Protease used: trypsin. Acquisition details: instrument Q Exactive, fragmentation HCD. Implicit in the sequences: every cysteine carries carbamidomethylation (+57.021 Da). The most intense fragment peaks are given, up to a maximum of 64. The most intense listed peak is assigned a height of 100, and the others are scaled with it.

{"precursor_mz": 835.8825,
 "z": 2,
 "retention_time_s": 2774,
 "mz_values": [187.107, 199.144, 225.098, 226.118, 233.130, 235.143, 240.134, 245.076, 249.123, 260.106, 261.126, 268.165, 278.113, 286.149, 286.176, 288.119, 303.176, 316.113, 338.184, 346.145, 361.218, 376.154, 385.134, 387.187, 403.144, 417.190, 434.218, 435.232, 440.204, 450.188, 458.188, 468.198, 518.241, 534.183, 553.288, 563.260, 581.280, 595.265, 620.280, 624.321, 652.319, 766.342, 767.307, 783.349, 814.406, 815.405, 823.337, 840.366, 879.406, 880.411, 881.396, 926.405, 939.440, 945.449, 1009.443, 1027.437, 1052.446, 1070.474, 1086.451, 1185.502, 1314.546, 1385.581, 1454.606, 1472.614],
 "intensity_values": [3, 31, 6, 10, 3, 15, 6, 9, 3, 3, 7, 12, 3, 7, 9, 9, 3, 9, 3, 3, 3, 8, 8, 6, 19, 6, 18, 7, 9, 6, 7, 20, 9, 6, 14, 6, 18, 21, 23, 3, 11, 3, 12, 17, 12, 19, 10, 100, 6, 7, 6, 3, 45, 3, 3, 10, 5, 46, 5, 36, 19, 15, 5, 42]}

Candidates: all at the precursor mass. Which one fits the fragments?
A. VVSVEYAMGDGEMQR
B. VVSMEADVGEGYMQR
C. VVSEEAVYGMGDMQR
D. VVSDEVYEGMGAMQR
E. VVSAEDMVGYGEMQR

E.

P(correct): 99%
What each peak is:
* 187.107 = internal VS
* 199.144 = b2
* 245.076 = internal ED
* 260.106 = internal MQ
* 268.165 = b3-H2O
* 278.113 = internal GYG
* 286.149 = y2-NH3
* 286.176 = b3
* 288.119 = internal SAE
* 303.176 = y2
* 316.113 = internal AED
* 346.145 = internal DMV
* 387.187 = internal VSAE
* 403.144 = internal SAED
* 417.190 = y3-NH3
* 434.218 = y3
* 563.260 = y4
* 620.280 = y5
* 783.349 = y6
* 823.337 = y7-NH3
* 840.366 = y7
* 939.440 = y8
* 1070.474 = y9
* 1185.502 = y10
* 1314.546 = y11
* 1385.581 = y12
* 1454.606 = y13-H2O
* 1472.614 = y13